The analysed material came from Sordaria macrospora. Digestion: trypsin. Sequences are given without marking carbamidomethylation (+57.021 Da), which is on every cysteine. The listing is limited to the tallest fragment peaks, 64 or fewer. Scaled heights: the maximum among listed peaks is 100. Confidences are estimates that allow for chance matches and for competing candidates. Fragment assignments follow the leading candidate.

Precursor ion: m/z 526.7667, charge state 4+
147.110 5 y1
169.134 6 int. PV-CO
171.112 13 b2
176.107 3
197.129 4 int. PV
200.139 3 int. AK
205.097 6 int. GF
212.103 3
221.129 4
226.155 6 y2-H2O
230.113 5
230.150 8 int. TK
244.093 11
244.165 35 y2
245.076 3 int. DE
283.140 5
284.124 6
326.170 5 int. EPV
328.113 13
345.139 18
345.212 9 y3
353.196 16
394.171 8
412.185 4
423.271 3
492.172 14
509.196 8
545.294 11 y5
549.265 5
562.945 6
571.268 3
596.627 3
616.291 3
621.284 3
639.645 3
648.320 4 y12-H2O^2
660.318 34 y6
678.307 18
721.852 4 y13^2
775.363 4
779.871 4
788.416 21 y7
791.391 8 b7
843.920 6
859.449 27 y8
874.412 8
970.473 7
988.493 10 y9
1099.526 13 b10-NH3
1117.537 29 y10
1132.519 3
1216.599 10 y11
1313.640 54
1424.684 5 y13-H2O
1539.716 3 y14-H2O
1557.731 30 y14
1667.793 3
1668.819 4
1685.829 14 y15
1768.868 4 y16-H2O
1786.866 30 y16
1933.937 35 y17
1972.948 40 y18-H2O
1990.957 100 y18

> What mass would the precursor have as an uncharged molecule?
Applying (m/z − 1.00728) × 4 yields 2103.038 Da.

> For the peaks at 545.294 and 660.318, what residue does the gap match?
Gap of 115.024 observed, consistent with residue mass 115.027 for aspartate (D).

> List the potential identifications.
LGFTKDEPVEEAKDAETPK (high, 99%)